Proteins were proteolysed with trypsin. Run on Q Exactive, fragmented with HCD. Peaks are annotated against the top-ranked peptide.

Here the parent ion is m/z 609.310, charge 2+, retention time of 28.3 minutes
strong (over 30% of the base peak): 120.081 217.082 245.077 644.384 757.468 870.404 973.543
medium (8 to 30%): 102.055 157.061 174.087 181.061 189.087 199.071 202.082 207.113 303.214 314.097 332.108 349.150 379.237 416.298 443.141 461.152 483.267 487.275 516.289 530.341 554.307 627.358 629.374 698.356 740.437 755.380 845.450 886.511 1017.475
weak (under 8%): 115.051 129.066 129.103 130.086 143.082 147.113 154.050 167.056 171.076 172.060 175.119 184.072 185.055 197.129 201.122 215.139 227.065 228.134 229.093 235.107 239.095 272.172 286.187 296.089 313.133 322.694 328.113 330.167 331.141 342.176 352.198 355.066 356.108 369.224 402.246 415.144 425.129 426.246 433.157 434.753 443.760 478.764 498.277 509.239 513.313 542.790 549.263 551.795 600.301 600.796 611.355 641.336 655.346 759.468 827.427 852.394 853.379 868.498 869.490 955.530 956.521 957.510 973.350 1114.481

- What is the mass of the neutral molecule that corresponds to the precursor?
  First m/z − 1.00728, then × 2: 1216.605 Da.

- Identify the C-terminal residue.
  K, that is, lysine.

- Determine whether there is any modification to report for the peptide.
  The answer is no.

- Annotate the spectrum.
  102.055 [imm. E], 129.103 [y1-H2O], 130.086 [y1-NH3], 147.113 [y1], 217.082 [a2], 227.065 [b2-H2O], 228.134 [internal IN], 229.093 [internal NN], 245.077 [b2], 286.187 [y2-NH3], 303.214 [y2], 314.097 [b3-H2O], 322.694 [y5^2], 330.167 [internal SEI], 332.108 [b3], 342.176 [internal INN], 379.237 [y6^2], 416.298 [y3], 433.157 [a4], 434.753 [y7-H2O^2], 443.141 [b4-H2O], 443.760 [y7^2], 461.152 [b4], 478.764 [y8-NH3^2], 487.275 [y8^2], 498.277 [internal NNIR], 513.313 [y4-NH3], 530.341 [y4], 542.790 [y9-H2O^2], 551.795 [y9^2], 600.301 [precursor-H2O^2], 600.796 [precursor-NH3^2], 627.358 [y5-NH3], 644.384 [y5], 740.437 [y6-NH3], 757.468 [y6], 868.498 [y7-H2O], 869.490 [y7-NH3], 886.511 [y7], 955.530 [y8-H2O], 956.521 [y8-NH3], 973.543 [y8]

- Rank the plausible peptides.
  DESEINNIRK
Match confidence: 99%